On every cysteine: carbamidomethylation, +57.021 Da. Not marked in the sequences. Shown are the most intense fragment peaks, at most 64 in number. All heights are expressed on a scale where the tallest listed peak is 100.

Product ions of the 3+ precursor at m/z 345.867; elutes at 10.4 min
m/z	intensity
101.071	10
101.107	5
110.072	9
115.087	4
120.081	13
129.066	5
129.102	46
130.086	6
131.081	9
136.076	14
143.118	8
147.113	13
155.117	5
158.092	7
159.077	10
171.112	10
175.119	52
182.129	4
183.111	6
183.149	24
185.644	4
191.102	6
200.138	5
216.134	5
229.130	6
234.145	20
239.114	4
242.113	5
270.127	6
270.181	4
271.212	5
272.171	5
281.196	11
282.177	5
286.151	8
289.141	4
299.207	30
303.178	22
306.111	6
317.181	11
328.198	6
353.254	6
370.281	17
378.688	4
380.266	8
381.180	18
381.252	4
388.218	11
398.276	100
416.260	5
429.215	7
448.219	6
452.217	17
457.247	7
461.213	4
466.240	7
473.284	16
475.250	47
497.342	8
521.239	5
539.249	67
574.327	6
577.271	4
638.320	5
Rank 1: KAVVVSAM[Oxidation]SK - very strong
PTMs: oxidation on M8
Chemical formula: C44H82N12O14S
Calculated mass: 1034.5794 Da
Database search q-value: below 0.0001
Protein match: ACT domain-containing protein (AXG93_3491s1010, A0A176VPN1)
Taxon: Marchantia polymorpha
Observed mass: 1034.579 Da
Fragment ions: b4 (398.276); y5 (539.249); y5-CH4SO (475.250); y1-H2O (129.102); b3 (299.207); y2 (234.145); y3 (381.180); a4 (370.281); y4 (452.217); y1 (147.113); y3-CH4SO (317.181); b3-H2O (281.196); y4-CH4SO (388.218); AV internal (171.112); SA internal (159.077); SA-CO internal (131.081); b4-H2O (380.266); AV-CO internal (143.118); b5 (497.342); y1-NH3 (130.086); SAM[Oxidation] internal (306.111); b2-NH3 (183.111); y5++ (270.127); b2 (200.138); y6 (638.320); y2-H2O (216.134); y5-H2O (521.239); a1 (101.107); a3 (271.212); b2-H2O (182.129); b4-NH3 (381.252); AVV internal (270.181)

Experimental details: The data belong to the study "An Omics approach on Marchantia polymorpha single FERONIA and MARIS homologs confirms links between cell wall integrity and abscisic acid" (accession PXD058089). Sampled organism(s): Marchantia polymorpha. Experimental condition: run type: fraction series; material: thallus with rhizoids; pooled conditions: Tak-1, Tak-2, Mpfer-1, Mpmri-1; extract: strong cation exchange fractionation; fraction: SCX fraction 8. Digested with trypsin. Acquisition details: instrument Q Exactive Plus, fragmentation HCD.